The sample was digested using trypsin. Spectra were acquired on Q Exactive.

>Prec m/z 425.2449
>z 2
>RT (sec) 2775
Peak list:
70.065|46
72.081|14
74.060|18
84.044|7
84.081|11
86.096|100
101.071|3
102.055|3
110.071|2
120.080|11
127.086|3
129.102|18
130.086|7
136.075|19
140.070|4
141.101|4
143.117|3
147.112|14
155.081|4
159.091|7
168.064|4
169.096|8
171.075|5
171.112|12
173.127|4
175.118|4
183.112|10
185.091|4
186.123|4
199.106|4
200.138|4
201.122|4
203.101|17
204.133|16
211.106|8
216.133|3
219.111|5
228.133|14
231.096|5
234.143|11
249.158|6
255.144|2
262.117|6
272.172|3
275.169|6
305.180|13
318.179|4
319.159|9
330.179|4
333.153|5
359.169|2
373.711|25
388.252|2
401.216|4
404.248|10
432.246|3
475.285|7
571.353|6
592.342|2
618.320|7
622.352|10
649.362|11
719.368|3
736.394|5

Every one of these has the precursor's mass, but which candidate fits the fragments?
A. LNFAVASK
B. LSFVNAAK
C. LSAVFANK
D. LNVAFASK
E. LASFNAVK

A, peptide LNFAVASK. The b and y ion matches total 8 for A, 4 for B, 4 for C, 6 for D and 3 for E.

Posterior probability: 99%
Ions assigned:
72.081,V immonium
84.081,K-NH3 immonium
86.096,L/I immonium
120.080,F immonium
129.102,y1-H2O+
130.086,y1-NH3+
147.112,y1+
200.138,a2+
211.106,b2-NH3+
216.133,y2-H2O+
228.133,b2+
234.143,y2+
305.180,y3+
318.179,int FAV
333.153,int NFA
404.248,y4+
475.285,y5+
622.352,y6+
719.368,y7-NH3+
736.394,y7+